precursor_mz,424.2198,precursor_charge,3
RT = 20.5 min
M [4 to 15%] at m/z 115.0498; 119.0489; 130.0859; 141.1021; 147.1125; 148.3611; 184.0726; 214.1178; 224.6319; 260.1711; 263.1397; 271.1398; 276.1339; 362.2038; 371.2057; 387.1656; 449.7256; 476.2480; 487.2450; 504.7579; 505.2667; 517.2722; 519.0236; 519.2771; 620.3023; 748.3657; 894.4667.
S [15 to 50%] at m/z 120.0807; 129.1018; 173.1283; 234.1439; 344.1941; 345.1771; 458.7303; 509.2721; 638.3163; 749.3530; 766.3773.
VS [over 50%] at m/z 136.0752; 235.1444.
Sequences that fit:
#1 YVK(gg)QEFQSK [99%]
Mods: a diglycine remnant of ubiquitin on K3
Calculated monoisotopic mass: 1269.6354 Da
Share of listed intensity explained: 72%
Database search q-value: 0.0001
Organism: Mus musculus
Observed mass: 1269.638 Da
Stretches of unproven order: Y1-V2
Assignments: 147.1125: y1 | 234.1439: y2 | 362.2038: y3 | 509.2721: y4 | 638.3163: y5 | 766.3773: y6 | 504.7579: y7(2+) | 263.1397: b2 | 129.1018: y1-H2O | 130.0859: y1-NH3 | 344.1941: y3-H2O | 345.1771: y3-NH3 | 620.3023: y5-H2O | 748.3657: y6-H2O | 749.3530: y6-NH3 | 235.1444: a2 | 276.1339: internal FQ | 371.2057: internal K(gg)Q | 120.0807: imm(F) | 136.0752: imm(Y)

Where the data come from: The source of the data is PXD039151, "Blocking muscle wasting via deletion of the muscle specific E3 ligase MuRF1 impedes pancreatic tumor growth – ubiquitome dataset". Source species: Mus musculus. The peptides come from proteins digested with trypsin. The fragmentation method was HCD, and the measurements were made on Orbitrap Fusion Lumos.